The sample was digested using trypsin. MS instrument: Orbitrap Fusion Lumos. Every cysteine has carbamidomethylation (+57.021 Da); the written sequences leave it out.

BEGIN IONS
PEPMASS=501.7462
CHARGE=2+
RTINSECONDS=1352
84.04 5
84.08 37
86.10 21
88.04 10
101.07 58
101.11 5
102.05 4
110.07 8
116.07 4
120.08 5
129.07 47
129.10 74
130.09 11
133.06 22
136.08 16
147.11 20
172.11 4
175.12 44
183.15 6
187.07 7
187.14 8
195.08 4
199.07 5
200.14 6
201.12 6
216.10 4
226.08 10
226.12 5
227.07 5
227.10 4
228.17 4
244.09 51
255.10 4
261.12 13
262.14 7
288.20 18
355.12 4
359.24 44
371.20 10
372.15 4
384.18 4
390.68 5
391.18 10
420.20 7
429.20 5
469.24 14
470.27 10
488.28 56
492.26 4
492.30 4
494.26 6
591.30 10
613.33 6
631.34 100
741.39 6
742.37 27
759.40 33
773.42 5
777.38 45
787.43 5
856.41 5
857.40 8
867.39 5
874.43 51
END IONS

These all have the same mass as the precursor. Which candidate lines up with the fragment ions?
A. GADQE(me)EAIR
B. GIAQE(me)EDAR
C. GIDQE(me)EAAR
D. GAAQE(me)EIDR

Answer: A
Ion matches (b and y): 10 for A, 1 for B, 1 for C and 3 for D.

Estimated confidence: very likely
What each peak is: 84.04 (immonium E-H2O), 86.10 (immonium L/I), 88.04 (immonium D), 101.07 (a2), 102.05 (immonium E), 129.07 (b2), 175.12 (y1), 187.07 (int(AD)), 216.10 (a3), 226.08 (b3-H2O), 244.09 (b3), 288.20 (y2), 355.12 (b4-NH3), 359.24 (y3), 371.20 (y6-H2O 2+), 372.15 (b4), 429.20 (y7-NH3 2+), 470.27 (y4-H2O), 488.28 (y4), 613.33 (y5-H2O), 631.34 (y5), 741.39 (y6-H2O), 742.37 (y6-NH3), 759.40 (y6), 856.41 (y7-H2O), 857.40 (y7-NH3), 874.43 (y7)